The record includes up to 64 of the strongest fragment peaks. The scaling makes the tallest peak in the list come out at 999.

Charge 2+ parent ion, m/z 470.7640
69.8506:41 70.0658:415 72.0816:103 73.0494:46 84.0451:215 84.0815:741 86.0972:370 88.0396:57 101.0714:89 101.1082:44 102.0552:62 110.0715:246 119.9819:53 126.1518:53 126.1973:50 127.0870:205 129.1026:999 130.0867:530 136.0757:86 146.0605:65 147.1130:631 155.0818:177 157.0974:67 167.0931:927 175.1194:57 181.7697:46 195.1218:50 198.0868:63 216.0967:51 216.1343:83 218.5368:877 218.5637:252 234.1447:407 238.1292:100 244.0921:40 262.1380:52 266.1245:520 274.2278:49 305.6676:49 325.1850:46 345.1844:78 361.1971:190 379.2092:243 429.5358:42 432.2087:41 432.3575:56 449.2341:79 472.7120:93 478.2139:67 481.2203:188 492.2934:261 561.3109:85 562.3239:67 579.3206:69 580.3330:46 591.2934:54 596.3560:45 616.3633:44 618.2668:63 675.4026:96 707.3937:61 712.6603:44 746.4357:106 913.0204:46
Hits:
* H[Carbamidomethyl]ALISQSK (confidence 80%)
* [Carbamidomethyl]-HALISQSK (confidence 10%)
Protein: Succinate--CoA ligase [ADP/GDP-forming] subunit alpha, mitochondrial (Scsalpha1, Q94522) | Position in protein: 139-146 | Neutral mass: 939.513 Da
Ions assigned for the first candidate: imm Q-17 at 84.0451 | imm K-17 at 84.0815 | imm L/I at 86.0972 | imm Q at 101.0714 | imm K at 101.1082 | imm H at 110.0715 | y1-18 at 129.1026 | y1-17 at 130.0867 | y1 at 147.1130 | a1 at 167.0931 | int. SQ-18 at 198.0868 | int. SQ at 216.0967 | y2-18 at 216.1343 | y2 at 234.1447 | a2 at 238.1292 | b2 at 266.1245 | b6-18^2 at 345.1844 | b3-18 at 361.1971 | b3 at 379.2092 | y4-17 at 432.2087 | y4 at 449.2341 | b4 at 492.2934 | b5-18 at 561.3109 | y5 at 562.3239 | b5 at 579.3206 | y6 at 675.4026 | b6 at 707.3937 | y7 at 746.4357

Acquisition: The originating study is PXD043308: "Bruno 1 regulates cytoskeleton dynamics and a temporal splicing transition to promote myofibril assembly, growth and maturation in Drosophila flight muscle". The specimen is from Drosophila melanogaster. Recorded for this sample: material: flight muscle. Protease used: trypsin. Instrument = Q Exactive HF; fragmentation = HCD.